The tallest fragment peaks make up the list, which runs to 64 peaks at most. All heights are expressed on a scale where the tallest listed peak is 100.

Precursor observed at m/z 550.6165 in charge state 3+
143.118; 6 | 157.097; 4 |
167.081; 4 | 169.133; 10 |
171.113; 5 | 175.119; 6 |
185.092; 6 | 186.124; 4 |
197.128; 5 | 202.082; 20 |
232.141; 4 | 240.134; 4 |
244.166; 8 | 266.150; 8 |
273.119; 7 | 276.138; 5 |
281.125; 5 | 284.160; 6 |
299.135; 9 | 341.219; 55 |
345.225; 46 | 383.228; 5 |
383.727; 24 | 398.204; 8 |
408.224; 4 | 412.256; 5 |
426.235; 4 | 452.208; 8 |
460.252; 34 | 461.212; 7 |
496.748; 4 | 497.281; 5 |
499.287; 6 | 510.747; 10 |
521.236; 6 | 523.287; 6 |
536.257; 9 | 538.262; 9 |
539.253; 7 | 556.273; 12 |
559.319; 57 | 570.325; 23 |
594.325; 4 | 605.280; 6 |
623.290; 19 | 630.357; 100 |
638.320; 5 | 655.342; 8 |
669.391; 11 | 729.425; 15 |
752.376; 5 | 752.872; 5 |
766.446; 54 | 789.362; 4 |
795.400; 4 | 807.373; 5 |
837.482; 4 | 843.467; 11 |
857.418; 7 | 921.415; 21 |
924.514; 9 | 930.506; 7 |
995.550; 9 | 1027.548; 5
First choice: M[Oxidation]KM[Oxidation]ISPSNVAVDIGR (almost certain, 99%)
Mods: oxidation on M1 and oxidation on M3
Formula: C68H120N20O23S2
Share of listed intensity explained: 54%
Backbone bonds with an ion: 12 of 14
Source protein: Geranylgeranyl diphosphate reductase, chloroplastic (KIW84_041657, A0A9D4XD85)
Location: 115-129
Order not fixed by the main ion series: M1-K2, M3-I4
Peaks accounted for: 143.118 (VA-CO internal), 157.097 (SP-CO internal), 167.081 (SP-H2O internal), 171.113 (VA internal), 175.119 (y1), 185.092 (SP internal), 232.141 (y2), 276.138 (b2), 281.125 (PSN-H2O internal), 299.135 (PSN internal), 345.225 (y3), 398.204 (PSNV internal), 452.208 (b8-H2O++), 460.252 (y4), 461.212 (b8++), 510.747 (b9++), 536.257 (b4), 559.319 (y5), 605.280 (b5-H2O), 623.290 (b5), 630.357 (y6), 729.425 (y7), 789.362 (b7-H2O), 807.373 (b7), 843.467 (y8), 857.418 (b8-CH4SO), 921.415 (b8), 930.506 (y9), 1027.548 (y10)
Probable second peptide in the scan: SNAPSVVASAPVASAPPK (3+, m/z 550.63): 202.082 (b2), 244.166 (y2), 273.119 (b3), 341.219 (y3), 412.256 (y4), 499.287 (y5), 556.273 (b6), 570.325 (y6), 655.342 (b7), 669.391 (y7), 766.446 (y8), 837.482 (y9), 924.514 (y10), 995.550 (y11)

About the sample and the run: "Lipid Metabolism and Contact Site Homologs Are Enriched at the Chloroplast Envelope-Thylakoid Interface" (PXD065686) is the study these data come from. Biological source: Lathyrus oleraceus. The sample: material: chloroplast membrane fraction; extract: sucrose gradient membrane fraction, in-gel tryptic digest. Protein cleavage by trypsin. The instrument was Orbitrap Eclipse.